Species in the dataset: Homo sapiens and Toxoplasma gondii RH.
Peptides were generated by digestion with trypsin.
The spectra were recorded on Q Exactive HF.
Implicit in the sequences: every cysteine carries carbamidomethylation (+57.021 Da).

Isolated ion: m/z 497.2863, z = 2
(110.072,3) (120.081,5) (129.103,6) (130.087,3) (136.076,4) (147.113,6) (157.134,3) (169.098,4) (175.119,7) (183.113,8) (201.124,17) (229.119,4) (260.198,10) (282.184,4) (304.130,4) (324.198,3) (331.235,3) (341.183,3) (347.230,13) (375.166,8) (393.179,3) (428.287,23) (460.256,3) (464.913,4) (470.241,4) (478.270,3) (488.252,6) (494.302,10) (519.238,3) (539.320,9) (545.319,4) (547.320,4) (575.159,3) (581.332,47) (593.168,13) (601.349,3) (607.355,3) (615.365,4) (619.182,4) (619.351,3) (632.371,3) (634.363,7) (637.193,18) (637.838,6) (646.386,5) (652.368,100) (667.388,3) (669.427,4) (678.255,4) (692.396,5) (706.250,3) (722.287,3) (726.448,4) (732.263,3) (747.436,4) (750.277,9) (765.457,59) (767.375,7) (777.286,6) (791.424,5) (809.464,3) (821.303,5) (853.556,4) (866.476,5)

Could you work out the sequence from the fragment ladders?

The precursor m/z of 497.2863 at charge 2+ translates to a neutral mass of 992.558 Da.

Reading from the C-terminal end, the y series starts at water plus a proton (19.018):
y1 147.113: +128.095 = K
y2 260.198: +113.085 = L/I
y3 347.230: +87.032 = S
y4 494.302: +147.072 = F
y5 581.332: +87.030 = S
y6 652.368: +71.036 = A
y7 765.457: +113.089 = L/I
Difference between MH+ and the last y ion: 228.11 = possibly D + L/I, or E + V, or M + P

From these steps alone: [228.11]LASFSLK. Leu and Ile weigh the same, so both are written L.

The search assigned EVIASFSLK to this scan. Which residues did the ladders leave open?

EV accounts for the 228.11 gap (calc. 228.111).
Calculated mass 992.554 Da; observed 992.558 Da.

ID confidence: 99%
Fragment annotation: 120.081 = F immonium, 129.103 = y1-H2O, 130.087 = y1-NH3, 147.113 = y1, 201.124 = a2, 229.119 = b2, 260.198 = y2, 347.230 = y3, 393.179 = int ASFS, 494.302 = y4, 581.332 = y5, 634.363 = y6-H2O, 652.368 = y6, 747.436 = y7-H2O, 765.457 = y7